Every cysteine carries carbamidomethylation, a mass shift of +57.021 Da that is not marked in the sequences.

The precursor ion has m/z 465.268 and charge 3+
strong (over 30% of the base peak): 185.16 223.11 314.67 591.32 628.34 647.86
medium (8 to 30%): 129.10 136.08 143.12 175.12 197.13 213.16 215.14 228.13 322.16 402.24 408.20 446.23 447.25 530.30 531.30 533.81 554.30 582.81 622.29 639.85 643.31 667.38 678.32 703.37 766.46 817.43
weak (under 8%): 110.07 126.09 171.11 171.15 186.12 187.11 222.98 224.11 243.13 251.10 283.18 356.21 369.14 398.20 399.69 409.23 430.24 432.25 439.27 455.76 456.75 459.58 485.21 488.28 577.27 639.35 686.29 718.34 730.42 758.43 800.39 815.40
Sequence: VLDRPGKPENLR
Certainty: 99%
Chemical formula: C60H104N20O18 | Theoretical neutral mass: 1392.7837 Da | Intensity explained: 56% | Bonds covered: 8 of 11 | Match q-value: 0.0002 | Source protein: non-specific serine/threonine protein kinase (PSYICH_LOCUS4557, A0A9P0CR31) | Organism: Psylliodes chrysocephalus
Fragment assignments: 175.12 is y1 | 185.16 is a2 | 186.12 is int(GK) | 213.16 is b2 | 228.13 is int(NL) | 283.18 is int(PGK) | 314.67 is y5^2 | 356.21 is y9^3 | 402.24 is y3 | 432.25 is y11^3 | 439.27 is int(RPGK) | 447.25 is y8-NH3^2 | 455.76 is y8^2 | 531.30 is y4 | 533.81 is y9^2 | 582.81 is y10-NH3^2 | 591.32 is y10^2 | 628.34 is y5 | 639.35 is y11-NH3^2 | 647.86 is y11^2 | 766.46 is b7

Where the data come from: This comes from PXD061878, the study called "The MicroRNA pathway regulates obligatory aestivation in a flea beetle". The sample comes from Psylliodes chrysocephalus. The sample: material: whole body, adult females (pool of 4). The protease here was trypsin. Measured on Q Exactive (HCD).